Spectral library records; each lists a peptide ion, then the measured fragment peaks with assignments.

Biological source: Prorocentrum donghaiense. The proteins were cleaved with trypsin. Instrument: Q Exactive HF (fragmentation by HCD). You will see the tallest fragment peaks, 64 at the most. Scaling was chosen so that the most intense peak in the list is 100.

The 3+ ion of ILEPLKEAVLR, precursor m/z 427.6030
1. [104.053,17]
2. [110.071,23]
3. [120.081,54]
4. [129.102,100]
5. [130.065,11]
6. [130.086,11]
7. [136.076,38]
8. [143.117,6]
9. [147.113,20]
10. [157.097,6]
11. [158.092,6] y1-17
12. [159.091,11]
13. [170.060,11]
14. [171.112,5]
15. [173.128,7]
16. [175.119,47] y1
17. [181.097,8]
18. [183.149,42]
19. [185.164,12]
20. [187.090,24]
21. [197.128,10]
22. [199.108,6]
23. [199.180,81] a2
24. [201.123,36]
25. [207.113,5]
26. [209.091,9]
27. [211.144,19]
28. [215.139,32]
29. [226.118,6]
30. [227.175,32] b2
31. [229.117,12]
32. [235.092,26]
33. [240.133,10]
34. [242.186,14]
35. [243.133,19]
36. [244.130,6]
37. [249.158,11]
38. [258.144,5]
39. [260.195,5]
40. [261.155,12]
41. [263.086,6]
42. [271.175,6] y2-17
43. [288.202,15] y2
44. [296.196,5]
45. [297.127,6]
46. [339.240,6] int. PLK
47. [358.223,5] y6(2+)
48. [387.269,10] y3
49. [417.245,26]
50. [458.307,40] y4
51. [459.243,5]
52. [463.293,22] y8(2+)
53. [512.295,18]
54. [518.811,19] y9-18(2+)
55. [530.330,12]
56. [557.291,6]
57. [569.336,5] y5-18
58. [579.309,6]
59. [587.350,62] y5
60. [625.379,13]
61. [645.304,6]
62. [715.445,52] y6
63. [828.529,19] y7
64. [925.580,28] y8
Assignment confidence: secure, 99%

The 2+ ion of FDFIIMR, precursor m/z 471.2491
1. [103.054,4]
2. [104.053,2] imm. M
3. [120.081,100] imm. F
4. [129.102,2]
5. [136.076,1]
6. [146.096,1]
7. [147.113,2]
8. [158.092,3] y1-17
9. [173.128,1]
10. [174.069,1]
11. [175.087,1]
12. [175.119,15] y1
13. [187.107,3]
14. [187.144,1]
15. [191.118,4]
16. [199.180,2] int. II-28
17. [201.123,3]
18. [204.134,1]
19. [217.097,13]
20. [217.134,2]
21. [227.175,2] int. II
22. [233.164,7] int. FI-28
23. [235.107,15] a2
24. [245.132,1] int. IM
25. [261.159,4] int. FI
26. [263.102,16] b2
27. [289.132,6] y2-17
28. [304.373,1]
29. [306.159,4] y2
30. [364.165,1]
31. [376.186,2] int. DFI
32. [402.216,3] y3-17
33. [410.171,2] b3
34. [419.243,19] y3
35. [532.327,13] y4
36. [679.394,22] y5
37. [794.422,13] y6
Assignment confidence: secure, 99%

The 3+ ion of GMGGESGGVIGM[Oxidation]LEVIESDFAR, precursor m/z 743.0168
1. [102.055,22] imm. E
2. [104.053,34] imm. M
3. [113.071,23]
4. [120.081,9] imm. F
5. [158.092,2] y1-17
6. [161.074,12] a2
7. [175.119,30] y1
8. [183.112,4]
9. [185.165,16] int. VI-28
10. [187.070,2] int. GE
11. [189.069,9] b2
12. [191.085,2]
13. [201.123,7] int. EV-28
14. [213.159,6] int. VI
15. [215.139,13] int. LE-28
16. [217.136,5]
17. [219.079,9]
18. [229.119,5] int. EV
19. [243.133,33] int. LE
20. [244.092,5] int. GGE
21. [245.130,2]
22. [246.156,10] y2
23. [301.150,5] int. SGGV
24. [304.374,5]
25. [332.162,3]
26. [342.201,5] int. LEV
27. [356.156,4]
28. [374.170,4]
29. [376.195,4] y3-17
30. [393.224,52] y3
31. [400.216,4]
32. [432.153,3] b5
33. [443.191,2]
34. [461.203,4]
35. [508.251,18] y4
36. [519.186,2] b6
37. [560.272,2]
38. [595.281,73] y5
39. [633.228,2] b8
40. [643.300,5]
41. [706.311,10] y6-18
42. [714.284,8] b9-18
43. [724.324,100] y6
44. [730.329,2]
45. [732.296,9] b9
46. [813.354,5]
47. [819.378,2]
48. [831.359,9]
49. [837.407,87] y7
50. [900.390,14]
51. [918.399,12]
52. [936.475,41] y8
53. [1031.416,9]
54. [1032.445,2]
55. [1047.501,5] y9-18
56. [1049.434,13] b12
57. [1051.428,4]
58. [1065.518,33] y9
59. [1144.502,2] b13-18
60. [1162.521,5] b13
61. [1178.598,7] y10
62. [1273.549,4] b14-18
63. [1291.570,12] b14
64. [1396.673,4]
Assignment confidence: secure, 99%

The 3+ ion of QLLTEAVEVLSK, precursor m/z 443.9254
1. [101.071,4] a1
2. [102.055,46] imm. E
3. [120.081,15]
4. [129.102,36] y1-18
5. [130.050,10]
6. [130.086,19] y1-17
7. [143.117,23] int. AV-28
8. [147.112,39] y1
9. [155.118,3]
10. [171.112,4] int. AV
11. [173.129,3] int. LS-28
12. [183.112,15] int. LS-18
13. [185.164,10] int. VL-28
14. [187.143,5]
15. [196.144,3]
16. [197.128,20]
17. [200.103,5]
18. [201.123,36] int. LS
19. [211.107,5] int. VE-18
20. [213.088,7] int. TE-18
21. [213.159,4] int. VL
22. [214.154,13] a2
23. [215.139,9] y4-17(2+)
24. [216.134,19] y2-18
25. [217.081,3]
26. [219.235,3]
27. [224.139,14] b2-18
28. [225.122,4] b2-17
29. [227.175,5] int. LL
30. [229.118,43] int. VE
31. [231.096,12] int. TE
32. [234.144,100] y2
33. [242.150,22] b2
34. [300.156,3] int. EAV
35. [302.132,11] int. TEA
36. [304.366,4]
37. [304.399,3]
38. [326.168,5]
39. [328.186,11] int. VEV
40. [329.218,3] y3-18
41. [337.221,4] b3-18
42. [342.201,3] int. EVL
43. [347.229,46] y3
44. [355.234,17] b3
45. [420.259,5]
46. [421.241,18]
47. [430.189,3]
48. [438.268,9] b4-18
49. [439.256,9] b4-17
50. [446.296,36] y4
51. [454.229,3]
52. [456.283,5] b4
53. [543.275,4]
54. [549.309,4]
55. [550.288,9]
56. [557.331,23] y5-18
57. [567.309,17] b5-18
58. [568.302,4] b5-17
59. [575.338,62] y5
60. [585.322,10] b5
61. [638.351,17] b6-18
62. [656.362,11] b6
63. [674.413,16] y6
64. [745.439,8] y7
Assignment confidence: secure, 99%

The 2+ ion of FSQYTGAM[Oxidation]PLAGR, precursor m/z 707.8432
1. [101.071,100] imm. Q
2. [105.066,3]
3. [110.072,7]
4. [120.081,77] imm. F
5. [129.102,68]
6. [136.075,14] imm. Y
7. [147.112,3]
8. [157.133,2]
9. [162.091,3]
10. [175.119,16] y1
11. [181.060,2]
12. [207.112,13] a2
13. [216.097,16] int. SQ
14. [217.097,9] b2-18
15. [232.140,17] y2
16. [233.164,15]
17. [235.107,9] b2
18. [242.185,6]
19. [246.124,3]
20. [247.108,8] int. YT-18
21. [261.157,9]
22. [264.134,8] int. QY-28
23. [265.117,3] int. YT
24. [275.102,2]
25. [292.128,7] int. QY
26. [299.170,2]
27. [303.177,14] y3
28. [345.155,21] b3-18
29. [348.136,2]
30. [363.166,11] b3
31. [375.163,3] int. QYT-18
32. [376.151,2]
33. [377.150,3] int. TGAM[Oxidation]
34. [393.174,2] int. QYT
35. [486.190,2]
36. [498.230,3] a4
37. [504.209,2]
38. [513.313,53] y5
39. [514.760,2]
40. [526.225,2] b4
41. [596.349,7] y6-64
42. [628.440,3]
43. [649.344,3]
44. [660.348,13] y6
45. [662.357,8]
46. [667.386,7] y7-64
47. [724.408,38] y8-64
48. [731.386,3] y7
49. [735.447,2]
50. [788.408,27] y8
51. [825.454,38] y9-64
52. [882.408,4]
53. [889.455,29] y9
54. [900.425,2]
55. [931.459,8]
56. [983.501,2]
57. [988.520,31] y10-64
58. [1010.493,2]
59. [1028.514,33]
60. [1034.521,2]
61. [1052.514,17] y10
62. [1054.513,2]
63. [1099.566,3]
64. [1163.535,2]
Assignment confidence: secure, 99%

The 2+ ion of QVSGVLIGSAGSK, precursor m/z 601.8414
1. [101.071,13] a1
2. [110.072,15]
3. [120.081,90]
4. [127.087,3]
5. [129.066,4] int. AG
6. [129.102,43] y1-18
7. [130.086,5] y1-17
8. [136.077,3]
9. [138.091,4]
10. [143.118,13] int. IG-28
11. [147.113,27] y1
12. [155.081,4]
13. [155.118,11]
14. [159.091,9]
15. [171.113,23] int. IG
16. [175.119,25]
17. [177.102,10]
18. [182.129,49]
19. [183.113,65]
20. [200.139,100] a2
21. [205.096,3]
22. [210.123,21] b2-18
23. [211.107,12] b2-17
24. [216.134,17] y2-18
25. [228.134,28] b2
26. [234.144,10] y2
27. [244.129,13] int. VSG
28. [270.181,9] int. GVL
29. [273.134,16]
30. [280.128,14]
31. [284.198,3] int. LIG
32. [291.166,14] y3
33. [297.156,10] b3-18
34. [298.140,4] b3-17
35. [301.129,14]
36. [318.222,4]
37. [333.191,22]
38. [337.149,23]
39. [341.218,9]
40. [342.220,12]
41. [354.175,4] b4-18
42. [355.161,22] b4-17
43. [357.213,5] int. SGVL
44. [362.203,15] y4
45. [426.234,25]
46. [431.305,4]
47. [449.233,14] y5
48. [453.243,9] b5-18
49. [454.227,18] b5-17
50. [488.249,10] y6-18
51. [506.256,72] y6
52. [566.325,4] b6-18
53. [567.311,3] b6-17
54. [593.338,3]
55. [619.340,39] y7
56. [732.422,56] y8
57. [739.411,3]
58. [770.456,6]
59. [838.521,9]
60. [888.513,14] y10
61. [901.507,17]
62. [935.567,11]
63. [957.535,5] y11-18
64. [975.546,55] y11
Assignment confidence: secure, 99%